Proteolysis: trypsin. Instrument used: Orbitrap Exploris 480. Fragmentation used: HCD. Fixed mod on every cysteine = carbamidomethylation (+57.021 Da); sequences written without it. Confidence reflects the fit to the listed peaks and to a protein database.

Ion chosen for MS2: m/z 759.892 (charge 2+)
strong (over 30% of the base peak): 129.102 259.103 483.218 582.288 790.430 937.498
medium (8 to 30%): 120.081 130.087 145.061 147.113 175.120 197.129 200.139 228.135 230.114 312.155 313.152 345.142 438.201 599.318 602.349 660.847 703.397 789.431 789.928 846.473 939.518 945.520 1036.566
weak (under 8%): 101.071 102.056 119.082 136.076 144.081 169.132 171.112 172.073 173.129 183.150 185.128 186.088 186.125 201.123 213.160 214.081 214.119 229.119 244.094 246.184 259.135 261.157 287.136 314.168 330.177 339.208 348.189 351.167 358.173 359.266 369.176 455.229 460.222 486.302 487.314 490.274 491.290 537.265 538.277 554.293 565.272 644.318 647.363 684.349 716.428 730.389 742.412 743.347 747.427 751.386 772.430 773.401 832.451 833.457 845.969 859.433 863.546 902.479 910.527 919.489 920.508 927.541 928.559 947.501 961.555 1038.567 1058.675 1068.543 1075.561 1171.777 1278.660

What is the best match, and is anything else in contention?
[Gln->pyro-Glu]-QISGNVFSTGADLVK - very strong

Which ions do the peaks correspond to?
937.498 y9, 582.288 b6, 790.430 y8, 259.103 internal-SGN, 483.218 b5, 129.102 y1-H2O, 147.113 y1, 230.114 internal-TGA, 703.397 y7, 1036.566 y10, 312.155 b3, 602.349 y6, 130.087 y1-NH3, 345.142 internal-TGAD, 120.081 imm(F), 145.061 internal-SG, 197.129 a2, 359.266 y3, 201.123 internal-IS, 186.125 internal-NV-CO, 554.293 a6, 173.129 internal-IS-CO, 246.184 y2, 369.176 b4, 172.073 internal-GN, 751.386 p-NH3^2, 919.489 y9-H2O, 351.167 b4-H2O, 214.119 internal-NV, 358.173 internal-SGNV, 773.401 y8-NH3, 101.071 imm(Q), 244.094 internal-GAD, 213.160 internal-LV, 229.119 internal-DL

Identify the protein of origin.
dihydrouracil dehydrogenase (NAD(+)) (EAJ06_13010, A0A4Q5HCL7, Bacteroides intestinalis), residues 207 to 221 (other genes whose proteins hold it: 2).

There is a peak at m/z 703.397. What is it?
Peak m/z 703.397 -> y7: the last 7 residues (TGADLVK), charge 1+.

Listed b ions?
b3, b4, b5 and b6.